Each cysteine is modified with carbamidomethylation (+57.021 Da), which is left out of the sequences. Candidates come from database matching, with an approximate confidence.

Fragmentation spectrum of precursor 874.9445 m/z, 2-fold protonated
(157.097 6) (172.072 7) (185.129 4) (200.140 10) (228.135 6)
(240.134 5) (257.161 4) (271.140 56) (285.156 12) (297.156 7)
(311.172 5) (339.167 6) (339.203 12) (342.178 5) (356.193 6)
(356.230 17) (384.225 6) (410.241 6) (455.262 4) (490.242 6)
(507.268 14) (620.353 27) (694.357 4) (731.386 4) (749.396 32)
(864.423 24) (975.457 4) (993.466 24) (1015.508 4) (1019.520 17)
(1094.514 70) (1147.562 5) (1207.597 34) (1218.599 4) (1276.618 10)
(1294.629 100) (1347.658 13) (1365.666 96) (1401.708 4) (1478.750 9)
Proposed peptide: VGNIASLTEDEIRQGF
Confidence: 0.99
Close rivals: none close
Modifications: none
Formula: C75H121N21O27
Monoisotopic mass: 1747.8741 Da
Precursor mass error: +0.2 ppm
Share of listed intensity explained: 87%
Cleavages seen: 11 of 15
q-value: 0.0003
Protein match: Cytotoxic granule-associated RNA binding protein tiar-1 (tiar-1, Q95QV8)
Protein positions: 245-260
Observed mass: 1747.874 Da
Assignments:
y4+: 507.268
y5+: 620.353
y6+: 749.396
y7+: 864.423
y8+: 993.466
y9+: 1094.514
y10+: 1207.597
y11+: 1294.629
y12+: 1365.666
y13+: 1478.750
b2+: 157.097
b3+: 271.140
b4+: 384.225
b5+: 455.262
y4-NH3+: 490.242
y6-H2O+: 731.386
y8-H2O+: 975.457
y11-H2O+: 1276.618
y12-H2O+: 1347.658
a4+: 356.230
int GN: 172.072
int IA: 185.129
int NI-CO: 200.140
int NI: 228.135
int GNI: 285.156
int GNIA: 356.193

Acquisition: The analysed material came from Caenorhabditis elegans. Proteins were subjected to digestion with chymotrypsin.